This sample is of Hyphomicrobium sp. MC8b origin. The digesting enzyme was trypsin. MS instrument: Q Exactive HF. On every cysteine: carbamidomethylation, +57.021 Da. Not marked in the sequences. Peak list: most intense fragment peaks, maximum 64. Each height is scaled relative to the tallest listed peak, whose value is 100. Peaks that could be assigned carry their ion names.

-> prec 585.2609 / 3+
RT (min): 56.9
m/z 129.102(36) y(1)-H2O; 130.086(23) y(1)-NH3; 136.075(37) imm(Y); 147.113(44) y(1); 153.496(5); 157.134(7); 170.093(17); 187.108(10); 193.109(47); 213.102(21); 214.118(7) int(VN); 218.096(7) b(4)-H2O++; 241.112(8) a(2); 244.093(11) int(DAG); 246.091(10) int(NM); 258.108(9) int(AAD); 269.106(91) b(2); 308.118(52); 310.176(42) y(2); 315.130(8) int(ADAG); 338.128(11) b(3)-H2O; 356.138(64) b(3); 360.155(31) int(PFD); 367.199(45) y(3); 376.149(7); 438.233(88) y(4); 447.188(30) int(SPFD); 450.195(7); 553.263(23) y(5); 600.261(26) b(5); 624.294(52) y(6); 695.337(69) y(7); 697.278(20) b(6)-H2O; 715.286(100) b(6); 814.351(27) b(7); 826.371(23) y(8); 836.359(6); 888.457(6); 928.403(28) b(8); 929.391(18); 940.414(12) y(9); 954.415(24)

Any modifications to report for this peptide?
Negative.

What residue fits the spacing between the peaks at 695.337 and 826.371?
The residue mass of methionine (M) is 131.040, which matches the gap of 131.034.

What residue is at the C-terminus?
Lysine [K].

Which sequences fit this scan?
HMSPFDVNMAADAGYK - almost certain, 99%

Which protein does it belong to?
Methylene-tetrahydromethanopterin dehydrogenase (SAMN04488557_3875, A0A1I7NW95, Hyphomicrobium facile), residues 16 to 31 (other genes whose proteins hold it: 1).

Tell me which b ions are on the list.
b2, b3, b5, b6, b7 and b8.